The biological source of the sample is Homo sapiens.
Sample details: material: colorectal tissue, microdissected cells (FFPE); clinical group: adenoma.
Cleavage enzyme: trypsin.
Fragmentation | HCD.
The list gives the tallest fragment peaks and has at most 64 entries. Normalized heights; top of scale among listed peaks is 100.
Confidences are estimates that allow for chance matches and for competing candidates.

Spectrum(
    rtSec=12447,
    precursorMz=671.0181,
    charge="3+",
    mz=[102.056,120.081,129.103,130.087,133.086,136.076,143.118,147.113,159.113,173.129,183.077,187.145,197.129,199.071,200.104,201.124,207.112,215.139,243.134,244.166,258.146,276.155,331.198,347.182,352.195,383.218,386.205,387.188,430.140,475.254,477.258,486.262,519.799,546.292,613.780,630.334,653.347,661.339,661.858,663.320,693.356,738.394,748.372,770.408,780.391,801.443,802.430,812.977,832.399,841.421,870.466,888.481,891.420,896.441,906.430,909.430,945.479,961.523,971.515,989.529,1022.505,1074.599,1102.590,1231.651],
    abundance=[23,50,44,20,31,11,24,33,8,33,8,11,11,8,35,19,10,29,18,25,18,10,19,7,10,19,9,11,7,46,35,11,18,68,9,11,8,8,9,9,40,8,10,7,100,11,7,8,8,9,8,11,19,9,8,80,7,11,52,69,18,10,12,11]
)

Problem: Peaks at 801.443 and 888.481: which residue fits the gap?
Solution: Gap 87.038: serine (S), residue mass 87.032.

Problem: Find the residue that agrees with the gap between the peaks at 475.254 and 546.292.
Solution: A difference of 71.038 is observed; it matches alanine (A), residue mass 71.037.

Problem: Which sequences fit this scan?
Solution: ELLRSTTSTIESFAAQEK (confidence 99%)

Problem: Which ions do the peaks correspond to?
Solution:
a1: 102.056
imm F: 120.081
y1-H2O: 129.103
y1-NH3: 130.087
y1: 147.113
int AQ: 200.104
a2: 215.139
b2: 243.134
y2-H2O: 258.146
y2: 276.155
y6++: 347.182
y3-H2O: 386.205
y3-NH3: 387.188
y4: 475.254
b9-H2O++: 486.262
y5: 546.292
y6: 693.356
y7: 780.391
b7: 801.443
b8-H2O: 870.466
b8: 888.481
y8-H2O: 891.420
y8: 909.430
b9-H2O: 971.515
b9: 989.529
y9: 1022.505
b11: 1231.651

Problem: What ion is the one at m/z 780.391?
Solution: That peak, m/z 780.391, is y7: the last 7 residues (SFAAQEK), charge 1+.

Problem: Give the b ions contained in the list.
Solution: b2, b7, b8, b9 and b11.

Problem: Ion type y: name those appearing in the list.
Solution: y1, y2, y4, y5, y6, y7, y8 and y9.